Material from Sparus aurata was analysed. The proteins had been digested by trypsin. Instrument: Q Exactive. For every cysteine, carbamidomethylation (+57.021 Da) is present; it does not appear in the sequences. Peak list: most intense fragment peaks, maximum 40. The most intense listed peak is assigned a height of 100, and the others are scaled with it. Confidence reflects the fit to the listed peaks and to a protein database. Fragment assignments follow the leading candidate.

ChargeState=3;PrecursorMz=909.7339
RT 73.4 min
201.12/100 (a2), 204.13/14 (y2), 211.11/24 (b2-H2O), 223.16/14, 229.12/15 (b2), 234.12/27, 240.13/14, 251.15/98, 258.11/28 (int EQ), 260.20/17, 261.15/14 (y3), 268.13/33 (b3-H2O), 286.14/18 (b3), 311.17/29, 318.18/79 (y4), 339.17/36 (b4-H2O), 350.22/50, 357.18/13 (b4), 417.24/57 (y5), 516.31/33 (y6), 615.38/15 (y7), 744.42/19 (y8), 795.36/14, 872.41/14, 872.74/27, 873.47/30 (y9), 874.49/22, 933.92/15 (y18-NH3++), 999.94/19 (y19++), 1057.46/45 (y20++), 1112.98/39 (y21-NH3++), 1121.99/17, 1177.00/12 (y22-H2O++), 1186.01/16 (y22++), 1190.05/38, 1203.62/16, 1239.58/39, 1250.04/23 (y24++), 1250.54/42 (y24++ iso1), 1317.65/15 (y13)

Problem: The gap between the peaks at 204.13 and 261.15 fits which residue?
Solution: Peak-to-peak difference 57.02; matches glycine (G), residue mass 57.02.

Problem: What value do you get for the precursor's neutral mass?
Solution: Using (m/z − 1.00728) × 3, the mass is 2726.180 Da.

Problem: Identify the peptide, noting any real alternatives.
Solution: EVGAEQDDQEDGHDETVEEVVVGGGK
Chance of being right: 0.99
Runners-up: nothing close

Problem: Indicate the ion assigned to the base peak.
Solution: At m/z 201.12: a2, corresponding to the first 2 residues (EV), charge 1+, minus CO.

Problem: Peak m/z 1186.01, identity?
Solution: The ion y22++ accounts for m/z 1186.01: the last 22 residues (EQDDQEDGHDETVEEVVVGGGK), charge 2+.

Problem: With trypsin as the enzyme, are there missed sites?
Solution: Zero missed sites.